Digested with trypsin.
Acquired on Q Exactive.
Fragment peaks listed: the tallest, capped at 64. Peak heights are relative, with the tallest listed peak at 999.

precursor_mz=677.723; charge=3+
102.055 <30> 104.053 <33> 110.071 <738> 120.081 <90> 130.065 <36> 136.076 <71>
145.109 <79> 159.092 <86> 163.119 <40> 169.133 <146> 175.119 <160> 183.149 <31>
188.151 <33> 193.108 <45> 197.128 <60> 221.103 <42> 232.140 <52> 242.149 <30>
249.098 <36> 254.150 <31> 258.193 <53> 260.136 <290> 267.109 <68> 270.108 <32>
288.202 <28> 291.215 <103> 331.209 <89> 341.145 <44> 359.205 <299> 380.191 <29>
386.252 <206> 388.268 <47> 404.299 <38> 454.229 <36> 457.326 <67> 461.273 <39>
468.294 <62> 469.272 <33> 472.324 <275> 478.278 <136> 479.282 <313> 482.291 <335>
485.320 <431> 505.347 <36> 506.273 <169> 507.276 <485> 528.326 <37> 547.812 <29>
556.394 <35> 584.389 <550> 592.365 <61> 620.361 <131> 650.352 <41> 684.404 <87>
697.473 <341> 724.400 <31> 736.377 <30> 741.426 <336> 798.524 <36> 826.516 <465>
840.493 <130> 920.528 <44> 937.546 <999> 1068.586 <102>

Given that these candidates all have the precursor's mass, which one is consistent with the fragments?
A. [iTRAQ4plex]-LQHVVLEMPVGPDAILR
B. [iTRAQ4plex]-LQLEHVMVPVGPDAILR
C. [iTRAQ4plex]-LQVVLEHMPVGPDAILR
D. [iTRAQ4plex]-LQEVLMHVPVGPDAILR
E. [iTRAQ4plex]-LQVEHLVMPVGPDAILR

The peptide is [iTRAQ4plex]-LQVVLEHMPVGPDAILR (C). Match counts for b and y ions: 13 for A, 11 for B, 17 for C, 11 for D and 14 for E.

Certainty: almost certain, 99%
Fragment ions: 102.055 = imm(E), 104.053 = imm(M), 110.071 = imm(H), 145.109 = tag ion, 169.133 = int. PV-CO, 175.119 = y1, 197.128 = int. PV, 249.098 = int. EH-H2O, 254.150 = int. PVG, 258.193 = b1, 267.109 = int. EH, 270.108 = int. GPD, 288.202 = y2, 341.145 = int. GPDA, 380.191 = int. LEH, 386.252 = b2, 457.326 = a3, 468.294 = b3-NH3, 469.272 = y9(2+), 472.324 = y4, 482.291 = b7(2+), 485.320 = b3, 547.812 = b8(2+), 556.394 = a4, 584.389 = b4, 684.404 = y6, 697.473 = b5, 741.426 = y7, 798.524 = a6, 826.516 = b6, 840.493 = y8, 920.528 = y9-NH3, 937.546 = y9, 1068.586 = y10